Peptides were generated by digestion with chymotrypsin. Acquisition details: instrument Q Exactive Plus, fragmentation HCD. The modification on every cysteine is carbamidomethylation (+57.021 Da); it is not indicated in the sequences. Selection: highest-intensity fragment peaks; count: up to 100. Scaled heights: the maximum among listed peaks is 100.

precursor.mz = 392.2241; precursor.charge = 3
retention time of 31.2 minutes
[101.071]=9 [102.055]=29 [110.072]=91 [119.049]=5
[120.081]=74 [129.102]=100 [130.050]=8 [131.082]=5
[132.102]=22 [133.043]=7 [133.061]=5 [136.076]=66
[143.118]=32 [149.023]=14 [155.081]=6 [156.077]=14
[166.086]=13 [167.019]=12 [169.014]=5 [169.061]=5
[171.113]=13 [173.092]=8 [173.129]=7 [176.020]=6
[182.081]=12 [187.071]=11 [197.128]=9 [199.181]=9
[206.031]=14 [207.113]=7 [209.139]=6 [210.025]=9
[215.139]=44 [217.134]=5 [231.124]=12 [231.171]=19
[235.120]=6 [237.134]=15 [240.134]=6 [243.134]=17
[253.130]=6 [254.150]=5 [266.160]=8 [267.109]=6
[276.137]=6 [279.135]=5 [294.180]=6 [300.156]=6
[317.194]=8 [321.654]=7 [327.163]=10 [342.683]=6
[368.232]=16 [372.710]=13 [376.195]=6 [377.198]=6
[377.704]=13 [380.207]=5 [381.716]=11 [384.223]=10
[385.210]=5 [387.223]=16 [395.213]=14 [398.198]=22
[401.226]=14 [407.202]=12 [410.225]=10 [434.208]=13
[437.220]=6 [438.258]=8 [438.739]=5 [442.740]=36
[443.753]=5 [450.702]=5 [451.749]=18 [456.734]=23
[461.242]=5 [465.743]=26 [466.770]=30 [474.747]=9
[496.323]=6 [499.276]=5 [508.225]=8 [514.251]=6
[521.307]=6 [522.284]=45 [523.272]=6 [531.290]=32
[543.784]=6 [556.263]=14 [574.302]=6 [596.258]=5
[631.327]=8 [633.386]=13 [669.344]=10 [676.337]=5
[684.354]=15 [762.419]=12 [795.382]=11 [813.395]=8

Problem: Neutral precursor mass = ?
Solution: By the relation M = (m/z − 1.00728) × 3, M is 1173.650 Da.

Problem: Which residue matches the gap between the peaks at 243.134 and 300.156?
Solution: The observed gap, 57.022, agrees with the residue mass of glycine (G), 57.021.

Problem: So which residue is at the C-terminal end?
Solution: The residue is leucine or isoleucine (L/I).

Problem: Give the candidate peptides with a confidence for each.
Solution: IEGIEHKHVL (0.99)

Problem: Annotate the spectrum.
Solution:
132.102 → y1+
231.171 → y2+
368.232 → y3+
496.323 → y4+
633.386 → y5+
317.194 → y5++
762.419 → y6+
381.716 → y6++
438.258 → y7++
466.770 → y8++
531.290 → y9++
243.134 → b2+
300.156 → b3+
522.284 → b9++
372.710 → y6-H2O++
395.213 → b7-H2O++
215.139 → a2+
102.055 → E immonium
110.072 → H immonium

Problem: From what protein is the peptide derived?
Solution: Exocyst complex component 4 (EXOC4, Q96A65), residues 116 to 125.